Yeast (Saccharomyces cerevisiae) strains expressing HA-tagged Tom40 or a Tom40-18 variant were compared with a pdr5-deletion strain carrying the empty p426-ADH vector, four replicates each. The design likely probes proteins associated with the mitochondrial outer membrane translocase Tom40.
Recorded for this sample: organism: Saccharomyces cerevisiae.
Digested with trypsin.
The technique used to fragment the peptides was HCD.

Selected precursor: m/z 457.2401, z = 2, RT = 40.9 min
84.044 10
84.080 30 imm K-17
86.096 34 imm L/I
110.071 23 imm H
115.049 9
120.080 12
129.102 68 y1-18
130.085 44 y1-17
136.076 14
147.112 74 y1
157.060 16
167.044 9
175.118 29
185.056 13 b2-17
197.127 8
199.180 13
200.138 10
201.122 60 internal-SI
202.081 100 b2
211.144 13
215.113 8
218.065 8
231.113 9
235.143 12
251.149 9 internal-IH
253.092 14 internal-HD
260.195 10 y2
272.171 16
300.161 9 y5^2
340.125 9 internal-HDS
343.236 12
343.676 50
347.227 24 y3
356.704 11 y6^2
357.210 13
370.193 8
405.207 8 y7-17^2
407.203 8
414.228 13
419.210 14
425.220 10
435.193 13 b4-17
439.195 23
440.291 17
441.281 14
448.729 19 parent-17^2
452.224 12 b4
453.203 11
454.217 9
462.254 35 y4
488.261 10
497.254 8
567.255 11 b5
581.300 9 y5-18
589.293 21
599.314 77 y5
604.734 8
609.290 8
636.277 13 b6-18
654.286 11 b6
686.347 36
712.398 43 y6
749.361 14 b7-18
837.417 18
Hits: {"SNIHDSIK": "99%"}
Modified residues: none; Formula: C38H64N12O14; Calculated monoisotopic mass: 912.4665 Da; Explained intensity: 61%; Backbone bonds with an ion: 6 of 7